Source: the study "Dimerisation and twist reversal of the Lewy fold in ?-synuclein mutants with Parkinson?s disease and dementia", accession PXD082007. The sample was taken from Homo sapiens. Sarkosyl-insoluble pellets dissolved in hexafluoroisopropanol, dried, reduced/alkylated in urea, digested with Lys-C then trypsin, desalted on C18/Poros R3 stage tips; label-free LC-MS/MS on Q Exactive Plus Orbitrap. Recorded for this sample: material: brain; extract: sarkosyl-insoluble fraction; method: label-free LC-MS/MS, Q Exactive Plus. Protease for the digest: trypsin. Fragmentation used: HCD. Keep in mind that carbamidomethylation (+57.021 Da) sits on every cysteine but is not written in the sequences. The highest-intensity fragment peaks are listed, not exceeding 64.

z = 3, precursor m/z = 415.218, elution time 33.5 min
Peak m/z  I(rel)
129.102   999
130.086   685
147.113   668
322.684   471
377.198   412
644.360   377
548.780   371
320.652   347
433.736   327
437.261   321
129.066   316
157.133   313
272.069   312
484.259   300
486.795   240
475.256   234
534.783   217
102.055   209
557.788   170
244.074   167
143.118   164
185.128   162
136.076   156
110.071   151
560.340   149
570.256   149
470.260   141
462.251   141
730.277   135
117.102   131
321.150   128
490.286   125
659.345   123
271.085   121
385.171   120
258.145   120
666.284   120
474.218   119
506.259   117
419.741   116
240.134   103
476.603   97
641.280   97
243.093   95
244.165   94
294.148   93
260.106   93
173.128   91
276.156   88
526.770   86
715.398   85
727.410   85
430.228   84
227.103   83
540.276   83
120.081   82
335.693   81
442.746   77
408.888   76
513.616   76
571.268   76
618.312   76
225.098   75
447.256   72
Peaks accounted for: y1-H2O = 129.102, y1-NH3 = 130.086, y1 = 147.113, y3 = 377.198, y7++ = 437.261, b2 = 272.069, y8++ = 486.795, E immonium = 102.055, a2 = 244.074, y4 = 490.286, y2-H2O = 258.145, b5 = 641.280, y2 = 276.156
ID: [-17.0265]-QCVNRIITEK, very high, 99%
Modifications: cyclisation to pyroglutamate on the N-terminus | Calculated monoisotopic mass: 1242.6391 Da | Intensity explained: 36% | Bond coverage: 7 of 9 | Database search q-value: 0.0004 | Protein: Succinyl-CoA:3-ketoacid coenzyme A transferase 1, mitochondrial (OXCT1, P55809) | Organism: Homo sapiens | Neutral mass: 1242.632 Da | Residues whose order the peaks leave open: Q1-C2, N4-R5